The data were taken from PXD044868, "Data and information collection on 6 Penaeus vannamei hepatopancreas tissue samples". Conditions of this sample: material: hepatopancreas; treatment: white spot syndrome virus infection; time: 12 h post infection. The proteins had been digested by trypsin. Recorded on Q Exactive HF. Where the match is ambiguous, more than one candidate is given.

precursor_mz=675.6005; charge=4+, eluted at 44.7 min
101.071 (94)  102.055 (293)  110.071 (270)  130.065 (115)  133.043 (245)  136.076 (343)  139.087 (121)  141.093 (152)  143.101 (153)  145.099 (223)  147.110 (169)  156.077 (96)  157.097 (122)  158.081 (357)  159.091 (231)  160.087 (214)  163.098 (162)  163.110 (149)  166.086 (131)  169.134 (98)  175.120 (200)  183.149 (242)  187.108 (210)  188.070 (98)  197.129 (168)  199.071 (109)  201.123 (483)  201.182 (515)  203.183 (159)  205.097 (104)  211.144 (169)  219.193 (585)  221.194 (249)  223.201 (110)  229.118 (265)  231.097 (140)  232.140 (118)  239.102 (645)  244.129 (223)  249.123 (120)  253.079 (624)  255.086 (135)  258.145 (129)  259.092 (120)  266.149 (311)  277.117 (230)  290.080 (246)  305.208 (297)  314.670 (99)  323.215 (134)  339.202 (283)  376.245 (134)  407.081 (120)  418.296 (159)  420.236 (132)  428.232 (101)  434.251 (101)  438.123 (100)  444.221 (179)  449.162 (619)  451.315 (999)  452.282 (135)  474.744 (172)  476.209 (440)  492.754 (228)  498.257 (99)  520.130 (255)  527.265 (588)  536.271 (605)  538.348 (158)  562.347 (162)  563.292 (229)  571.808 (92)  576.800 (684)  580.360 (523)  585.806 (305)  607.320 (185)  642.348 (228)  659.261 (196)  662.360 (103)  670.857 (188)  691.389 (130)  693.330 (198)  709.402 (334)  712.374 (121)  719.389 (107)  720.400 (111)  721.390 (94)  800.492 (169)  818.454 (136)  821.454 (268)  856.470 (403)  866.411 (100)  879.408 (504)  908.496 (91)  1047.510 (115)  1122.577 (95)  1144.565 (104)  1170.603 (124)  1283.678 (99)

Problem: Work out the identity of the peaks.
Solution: y1 451.315, y2 580.360, y3 709.402, y4 856.470, b1 376.245, b3++ 314.670, b5++ 428.232, b6++ 492.754, b7++ 536.271, b8 1170.603, b8++ 585.806, b9 1283.678, b9++ 642.348, b10++ 670.857, b11++ 721.390, y2-H2O 562.347, y3-H2O 691.389, b7-H2O++ 527.265, b8-H2O++ 576.800, b11-H2O++ 712.374, immonium E 102.055, immonium H 110.071, immonium C(cam) 133.043

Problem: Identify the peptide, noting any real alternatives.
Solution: [iTRAQ8plex]-AHDLNESVLGTC[Carbamidomethyl]EIFEEK[iTRAQ8plex]
Chance of being right: 99%

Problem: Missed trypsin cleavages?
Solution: Count: 0.

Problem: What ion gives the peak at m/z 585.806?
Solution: At m/z 585.806: b8++, corresponding to the first 8 residues (AHDLNESV), charge 2+.